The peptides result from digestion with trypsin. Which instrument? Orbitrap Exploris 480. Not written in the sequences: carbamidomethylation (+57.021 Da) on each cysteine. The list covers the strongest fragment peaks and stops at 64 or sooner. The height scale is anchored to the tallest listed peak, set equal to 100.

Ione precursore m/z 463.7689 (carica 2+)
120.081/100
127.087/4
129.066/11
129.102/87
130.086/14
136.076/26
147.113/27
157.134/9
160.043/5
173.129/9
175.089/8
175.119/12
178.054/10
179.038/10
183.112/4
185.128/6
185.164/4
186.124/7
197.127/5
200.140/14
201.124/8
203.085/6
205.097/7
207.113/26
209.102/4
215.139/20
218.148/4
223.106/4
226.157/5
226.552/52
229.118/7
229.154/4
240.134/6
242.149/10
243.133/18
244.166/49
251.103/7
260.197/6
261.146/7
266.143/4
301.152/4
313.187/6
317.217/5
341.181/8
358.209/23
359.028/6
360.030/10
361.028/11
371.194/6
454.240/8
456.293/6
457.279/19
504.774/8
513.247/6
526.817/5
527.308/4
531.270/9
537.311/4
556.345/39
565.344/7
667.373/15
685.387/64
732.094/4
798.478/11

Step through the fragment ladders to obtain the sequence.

Converting the precursor at m/z 463.7689 (2+) to neutral mass gives 925.523 Da.

From a start of water plus a proton (19.018), the y ions read from the C-terminal end:
y1 147.113: +128.095 = K
y2 244.166: +97.053 = P
y3 358.209: +114.043 = N
y4 457.279: +99.070 = V
y5 556.345: +99.066 = V
y6 685.387: +129.042 = E
y7 798.478: +113.091 = L/I
From the last y ion up to MH+: 128.05 = a gap, perhaps Q, or A + G

b series read N-terminus first; origin at a proton (1.007):
b? 129.066: +128.059 = a gap, perhaps Q, or A + G
b? 242.149: +113.083 = L/I
b? 371.194: +129.045 = E

Partial sequence: <128.059>LEVVNPK. Read L as L or I.

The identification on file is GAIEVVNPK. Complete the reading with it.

- GA: calculated 128.059, observed 128.059
Its calculated mass is 925.523 Da, and the precursor gives 925.523.

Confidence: secure
Matched peaks: [(147.113, "y(1)"), (244.166, "y(2)"), (358.209, "y(3)"), (457.279, "y(4)"), (556.345, "y(5)"), (685.387, "y(6)"), (798.478, "y(7)"), (129.066, "b(2)"), (242.149, "b(3)"), (371.194, "b(4)"), (129.102, "y(1)-H2O"), (130.086, "y(1)-NH3"), (226.157, "y(2)-H2O"), (341.181, "y(3)-NH3"), (667.373, "y(6)-H2O"), (313.187, "int(VVN)")]